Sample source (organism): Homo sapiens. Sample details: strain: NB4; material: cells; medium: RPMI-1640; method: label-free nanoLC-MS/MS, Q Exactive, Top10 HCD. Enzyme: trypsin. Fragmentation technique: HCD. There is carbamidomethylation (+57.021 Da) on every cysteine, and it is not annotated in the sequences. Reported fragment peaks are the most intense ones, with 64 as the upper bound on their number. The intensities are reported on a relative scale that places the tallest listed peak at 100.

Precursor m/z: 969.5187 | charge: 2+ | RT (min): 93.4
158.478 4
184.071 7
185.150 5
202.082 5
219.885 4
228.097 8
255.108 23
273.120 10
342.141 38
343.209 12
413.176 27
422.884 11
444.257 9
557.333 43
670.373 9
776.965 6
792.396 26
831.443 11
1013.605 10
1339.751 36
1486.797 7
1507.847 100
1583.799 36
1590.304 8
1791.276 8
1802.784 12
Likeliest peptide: [Carbamyl]-ASASAPAPASATEILLTPAR [0.90]
Modifications: carbamylation on the N-terminus
Calculated monoisotopic mass: 1937.0218 Da
From protein: Integral membrane protein 2C (ITM2C, Q9NQX7)
Precursor neutral mass: 1937.023 Da
Order not fixed by the main ion series: A1-S2, S4-A5, P6-A7, P8-A11, T12-L15, P18-R20
Ions assigned:
1507.847,y15
557.333,y5
342.141,b4-H2O
1339.751,y13
413.176,b5-H2O
255.108,b3-H2O
343.209,y3
273.120,b3
1013.605,y9
444.257,y4
670.373,y13++
184.071,b2-H2O
202.082,b2